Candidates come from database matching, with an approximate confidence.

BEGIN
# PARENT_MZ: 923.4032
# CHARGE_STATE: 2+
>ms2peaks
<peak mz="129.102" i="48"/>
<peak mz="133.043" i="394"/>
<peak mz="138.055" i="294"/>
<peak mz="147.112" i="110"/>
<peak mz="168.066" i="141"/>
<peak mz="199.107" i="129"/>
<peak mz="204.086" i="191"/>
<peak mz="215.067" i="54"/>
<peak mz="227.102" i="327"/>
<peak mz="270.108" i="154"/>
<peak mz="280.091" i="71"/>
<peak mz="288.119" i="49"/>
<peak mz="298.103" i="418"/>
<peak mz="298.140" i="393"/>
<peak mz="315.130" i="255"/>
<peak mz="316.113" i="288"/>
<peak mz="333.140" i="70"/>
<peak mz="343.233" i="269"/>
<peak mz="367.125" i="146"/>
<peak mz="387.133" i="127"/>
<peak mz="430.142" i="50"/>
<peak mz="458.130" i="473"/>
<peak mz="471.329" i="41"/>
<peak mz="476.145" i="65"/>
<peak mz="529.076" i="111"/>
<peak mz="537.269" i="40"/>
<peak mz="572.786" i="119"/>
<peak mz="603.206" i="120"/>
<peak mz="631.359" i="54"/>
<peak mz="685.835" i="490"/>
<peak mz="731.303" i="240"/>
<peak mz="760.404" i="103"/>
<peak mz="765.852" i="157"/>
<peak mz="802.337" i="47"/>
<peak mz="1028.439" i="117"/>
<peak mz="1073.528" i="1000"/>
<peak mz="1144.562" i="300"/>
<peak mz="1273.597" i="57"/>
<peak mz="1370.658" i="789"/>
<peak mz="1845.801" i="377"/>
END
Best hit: (fo)-EGTC(cam)PEAPTDEC(cam)KPVK
Confidence: 0.90
Mods: formylation on the N-terminus, carbamidomethylation on C4 and carbamidomethylation on C12; Monoisotopic mass: 1844.7921 Da; Error: -0.1 ppm; Protein match: Serotransferrin (TF, P02787); Location: 347-362; Observed mass: 1844.792 Da
Peak identities: {"129.102": "y1-H2O", "133.043": "immonium C(cam)", "147.112": "y1", "199.107": "internal PT", "215.067": "b2", "227.102": "internal PE", "288.119": "a3", "298.103": "b3-H2O", "298.140": "internal PEA", "316.113": "b3", "343.233": "y3", "387.133": "internal C(cam)PE", "458.130": "b4-H2O", "471.329": "y4", "476.145": "b4", "537.269": "y9²⁺", "572.786": "y10²⁺", "603.206": "internal PTDEC(cam)", "631.359": "y5", "685.835": "y12²⁺", "731.303": "internal PTDEC(cam)K", "760.404": "y6", "765.852": "y13²⁺", "1073.528": "y9", "1144.562": "y10", "1273.597": "y11", "1370.658": "y12", "1845.801": "precursor"}

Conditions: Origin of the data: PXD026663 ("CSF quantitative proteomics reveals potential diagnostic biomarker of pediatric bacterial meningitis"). Source species: Homo sapiens. Label-free proteomics of cerebrospinal fluid from children with bacterial meningitis, viral meningitis and non-infected hospital controls. The aim is to find proteins that distinguish bacterial meningitis from the other groups as diagnostic biomarkers. Sample conditions: material: cerebrospinal fluid. The protease here was trypsin. The data come from Q Exactive. Processing: isotope clusters collapsed and converted to charge 1; other peaks left as measured.